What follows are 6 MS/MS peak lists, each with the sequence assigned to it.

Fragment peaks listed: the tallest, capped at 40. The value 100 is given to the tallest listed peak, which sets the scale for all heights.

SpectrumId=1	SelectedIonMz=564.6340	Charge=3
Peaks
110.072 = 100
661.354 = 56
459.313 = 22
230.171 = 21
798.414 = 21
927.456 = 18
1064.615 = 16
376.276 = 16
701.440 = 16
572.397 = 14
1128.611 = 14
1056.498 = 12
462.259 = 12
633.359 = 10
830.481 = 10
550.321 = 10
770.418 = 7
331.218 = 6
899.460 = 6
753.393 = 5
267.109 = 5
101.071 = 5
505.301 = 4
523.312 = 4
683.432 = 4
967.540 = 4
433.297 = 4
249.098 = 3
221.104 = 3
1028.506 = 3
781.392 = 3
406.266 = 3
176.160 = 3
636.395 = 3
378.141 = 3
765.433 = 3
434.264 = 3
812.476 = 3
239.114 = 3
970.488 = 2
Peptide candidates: {"[TMT6plex]-TMAQHEELM[Oxidation]K[TMT6plex]": "99%"}
Calculated monoisotopic mass: 1690.8788 Da | Error: +0.8 ppm | Backbone bonds with an ion: 8 of 9 | Measured neutral mass: 1690.880 Da
Peak identities:
m/z 101.071: Imm-Q
m/z 110.072: Imm-H
m/z 230.171: intact tag
m/z 239.114: int(HE-CO)
m/z 249.098: int(HE-H2O)
m/z 267.109: int(HE)
m/z 331.218: b1
m/z 376.276: y1
m/z 434.264: a2
m/z 459.313: y2-CH4SO
m/z 462.259: b2
m/z 505.301: a3
m/z 523.312: y2
m/z 572.397: y3-CH4SO
m/z 633.359: a4
m/z 636.395: y3
m/z 661.354: b4
m/z 701.440: y4-CH4SO
m/z 765.433: y4
m/z 770.418: a5
m/z 781.392: b5-NH3
m/z 798.414: b5
m/z 830.481: y5-CH4SO
m/z 899.460: a6
m/z 927.456: b6
m/z 967.540: y6-CH4SO
m/z 1028.506: a7
m/z 1056.498: b7

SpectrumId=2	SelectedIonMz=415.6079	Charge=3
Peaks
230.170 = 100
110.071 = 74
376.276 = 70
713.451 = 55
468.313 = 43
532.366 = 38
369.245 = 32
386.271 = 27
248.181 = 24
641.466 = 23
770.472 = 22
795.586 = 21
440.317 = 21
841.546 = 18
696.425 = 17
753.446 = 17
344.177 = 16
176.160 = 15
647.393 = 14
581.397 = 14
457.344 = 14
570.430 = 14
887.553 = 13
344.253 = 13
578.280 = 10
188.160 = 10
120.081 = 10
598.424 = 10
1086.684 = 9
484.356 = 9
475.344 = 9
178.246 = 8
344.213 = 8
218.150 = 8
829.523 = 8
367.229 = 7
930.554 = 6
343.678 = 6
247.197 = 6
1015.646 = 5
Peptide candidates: {"[TMT6plex]-RVLDGVK[TMT6plex]": "99%"}
Calculated monoisotopic mass: 1243.8018 Da | Error: +0.1 ppm | Backbone bonds with an ion: 5 of 6 | Measured neutral mass: 1243.802 Da
Peak identities:
m/z 230.170: intact tag
m/z 376.276: y1
m/z 386.271: b1
m/z 457.344: a2
m/z 468.313: b2-NH3
m/z 475.344: y2
m/z 532.366: y3
m/z 570.430: a3
m/z 581.397: b3-NH3
m/z 598.424: b3
m/z 647.393: y4
m/z 696.425: b4-NH3
m/z 713.451: b4
m/z 753.446: b5-NH3
m/z 770.472: b5

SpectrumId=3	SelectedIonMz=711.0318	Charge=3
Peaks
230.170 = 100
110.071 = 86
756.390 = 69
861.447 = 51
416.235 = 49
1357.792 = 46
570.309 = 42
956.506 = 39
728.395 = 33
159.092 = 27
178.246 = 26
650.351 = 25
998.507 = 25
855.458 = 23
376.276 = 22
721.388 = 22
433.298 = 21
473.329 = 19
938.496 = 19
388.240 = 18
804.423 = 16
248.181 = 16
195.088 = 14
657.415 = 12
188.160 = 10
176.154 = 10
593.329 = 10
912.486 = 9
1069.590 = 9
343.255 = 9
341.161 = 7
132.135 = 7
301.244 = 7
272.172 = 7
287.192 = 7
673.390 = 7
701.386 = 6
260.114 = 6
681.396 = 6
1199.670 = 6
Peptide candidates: {"[TMT6plex]-GEPGWVTIHGM[Oxidation]AGC[Carbamidomethyl]GK[TMT6plex]": "99%"}
Calculated monoisotopic mass: 2130.0756 Da | Error: -1.0 ppm | Backbone bonds with an ion: 12 of 15 | Measured neutral mass: 2130.074 Da
Peak identities:
m/z 110.071: Imm-H
m/z 159.092: Imm-W
m/z 195.088: int(HG)
m/z 230.170: intact tag
m/z 287.192: b1
m/z 341.161: int(PGW)
m/z 376.276: y1
m/z 388.240: a2
m/z 416.235: b2
m/z 433.298: y2
m/z 570.309: b4
m/z 593.329: y3
m/z 650.351: y4
m/z 721.388: y5
m/z 728.395: a5
m/z 756.390: b5
m/z 804.423: y6-CH4SO
m/z 855.458: b6
m/z 861.447: y7-CH4SO
m/z 938.496: b7-H2O
m/z 956.506: b7
m/z 998.507: y8-CH4SO
m/z 1069.590: b8

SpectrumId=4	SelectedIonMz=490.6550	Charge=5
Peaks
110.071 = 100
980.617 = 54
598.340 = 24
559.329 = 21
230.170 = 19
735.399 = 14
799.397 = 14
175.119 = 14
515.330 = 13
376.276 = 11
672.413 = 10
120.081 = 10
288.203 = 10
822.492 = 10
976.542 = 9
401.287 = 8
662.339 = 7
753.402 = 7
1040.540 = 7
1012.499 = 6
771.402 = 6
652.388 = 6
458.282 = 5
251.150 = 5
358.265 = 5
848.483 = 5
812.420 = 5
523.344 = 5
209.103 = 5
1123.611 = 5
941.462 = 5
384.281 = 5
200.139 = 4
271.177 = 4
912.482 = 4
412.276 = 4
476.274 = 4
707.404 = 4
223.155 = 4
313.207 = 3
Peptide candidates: {"[TMT6plex]-M[Oxidation]VADHLQFLHAEC[Carbamidomethyl]HNIIR": "99%"}
Calculated monoisotopic mass: 2448.2357 Da | Error: +1.2 ppm | Backbone bonds with an ion: 13 of 17 | Measured neutral mass: 2448.239 Da
Peak identities:
m/z 110.071: Imm-H
m/z 120.081: Imm-F
m/z 175.119: y1
m/z 209.103: int(HA)
m/z 223.155: int(HL-CO)
m/z 230.170: intact tag
m/z 251.150: int(HL)
m/z 271.177: y2-NH3
m/z 288.203: y2
m/z 401.287: y3
m/z 412.276: b2-CH4SO
m/z 476.274: b2
m/z 515.330: y4
m/z 598.340: b4-CH4SO
m/z 652.388: y5
m/z 662.339: b4
m/z 735.399: b5-CH4SO
m/z 771.402: a5
m/z 799.397: b5
m/z 812.420: y6
m/z 848.483: b6-CH4SO
m/z 912.482: b6
m/z 941.462: y7
m/z 976.542: b7-CH4SO
m/z 1012.499: y8
m/z 1040.540: b7
m/z 1123.611: b8-CH4SO

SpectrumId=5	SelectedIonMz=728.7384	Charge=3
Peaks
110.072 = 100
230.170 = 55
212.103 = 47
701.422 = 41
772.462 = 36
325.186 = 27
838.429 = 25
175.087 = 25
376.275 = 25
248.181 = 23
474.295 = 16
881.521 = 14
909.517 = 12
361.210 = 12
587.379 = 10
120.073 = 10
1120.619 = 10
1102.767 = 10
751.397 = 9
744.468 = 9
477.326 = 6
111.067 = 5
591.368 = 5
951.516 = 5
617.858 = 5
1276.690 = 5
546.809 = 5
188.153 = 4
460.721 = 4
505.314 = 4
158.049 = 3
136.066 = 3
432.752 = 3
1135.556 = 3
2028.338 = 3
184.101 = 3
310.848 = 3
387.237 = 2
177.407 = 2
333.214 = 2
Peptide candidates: {"[TMT6plex]-MLLNAHPNLLSC[Carbamidomethyl]NTK[TMT6plex]": "99%"}
Calculated monoisotopic mass: 2183.1961 Da | Error: -1.2 ppm | Backbone bonds with an ion: 13 of 14 | Measured neutral mass: 2183.193 Da
Peak identities:
m/z 110.072: Imm-H
m/z 212.103: int(PN)
m/z 230.170: intact tag
m/z 325.186: int(PNL)
m/z 333.214: a1
m/z 361.210: b1
m/z 376.275: y1
m/z 474.295: b2
m/z 477.326: y2
m/z 587.379: b3
m/z 591.368: y3
m/z 701.422: b4
m/z 744.468: a5
m/z 751.397: y4
m/z 772.462: b5
m/z 838.429: y5
m/z 881.521: a6
m/z 909.517: b6
m/z 951.516: y6
m/z 1120.619: b8

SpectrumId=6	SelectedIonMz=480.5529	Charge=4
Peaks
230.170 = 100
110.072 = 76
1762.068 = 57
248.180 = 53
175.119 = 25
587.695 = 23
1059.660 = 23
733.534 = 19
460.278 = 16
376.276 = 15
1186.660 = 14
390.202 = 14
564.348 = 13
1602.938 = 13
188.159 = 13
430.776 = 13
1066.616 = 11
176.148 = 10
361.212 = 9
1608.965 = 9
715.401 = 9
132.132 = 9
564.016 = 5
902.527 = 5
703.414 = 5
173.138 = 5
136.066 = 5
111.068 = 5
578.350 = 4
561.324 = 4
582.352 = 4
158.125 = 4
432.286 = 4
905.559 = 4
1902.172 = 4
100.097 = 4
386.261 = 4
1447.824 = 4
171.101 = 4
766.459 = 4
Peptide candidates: {"[TMT6plex]-C[Carbamidomethyl]IK[TMT6plex]PNDK[TMT6plex]K[TMT6plex]": "95%"}
Calculated monoisotopic mass: 1918.1845 Da | Error: -1.1 ppm | Backbone bonds with an ion: 4 of 7 | Measured neutral mass: 1918.182 Da
Peak identities:
m/z 230.170: intact tag
m/z 376.276: y1
m/z 390.202: b1
m/z 430.776: b3++
m/z 733.534: y2
m/z 1059.660: y5
m/z 1186.660: b6

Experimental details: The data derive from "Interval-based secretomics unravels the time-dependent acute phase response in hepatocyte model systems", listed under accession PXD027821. Sample source (organism): Homo sapiens. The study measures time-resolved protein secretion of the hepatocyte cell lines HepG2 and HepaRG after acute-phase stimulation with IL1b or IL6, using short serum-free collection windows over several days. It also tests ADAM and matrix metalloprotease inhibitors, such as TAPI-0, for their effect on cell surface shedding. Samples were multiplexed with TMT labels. Peptides were produced with trypsin as the protease. Spectrometer: Q Exactive.